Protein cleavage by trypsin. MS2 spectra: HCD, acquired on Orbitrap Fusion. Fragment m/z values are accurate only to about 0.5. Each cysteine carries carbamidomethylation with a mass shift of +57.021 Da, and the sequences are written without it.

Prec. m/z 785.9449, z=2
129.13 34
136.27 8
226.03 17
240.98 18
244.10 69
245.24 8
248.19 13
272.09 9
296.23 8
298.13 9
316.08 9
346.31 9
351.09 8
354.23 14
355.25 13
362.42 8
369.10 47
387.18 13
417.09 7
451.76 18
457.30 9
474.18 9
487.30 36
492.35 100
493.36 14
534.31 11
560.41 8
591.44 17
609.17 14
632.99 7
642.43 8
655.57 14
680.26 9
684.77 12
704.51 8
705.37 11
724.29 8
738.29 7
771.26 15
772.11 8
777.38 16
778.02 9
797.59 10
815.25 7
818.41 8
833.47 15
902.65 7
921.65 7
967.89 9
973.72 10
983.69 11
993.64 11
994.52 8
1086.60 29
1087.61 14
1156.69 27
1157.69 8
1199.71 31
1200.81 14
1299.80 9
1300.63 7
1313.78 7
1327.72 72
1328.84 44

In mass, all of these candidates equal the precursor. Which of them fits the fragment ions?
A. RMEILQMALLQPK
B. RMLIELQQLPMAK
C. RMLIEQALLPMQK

A, sequence RMEILQMALLQPK. Matched ions (b and y): 11 for A, 2 for B and 2 for C.

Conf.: high
Annotated peaks:
- a1, 129.13
- y2, 244.10
- y3-H2O, 354.23
- b3, 417.09
- b7 2+, 451.76
- b8 2+, 487.30
- y11 2+, 642.43
- b7, 902.65
- b9, 1086.60
- b9 M+1, 1087.61
- b10, 1199.71
- b10 M+1, 1200.81
- b11, 1327.72
- b11 M+1, 1328.84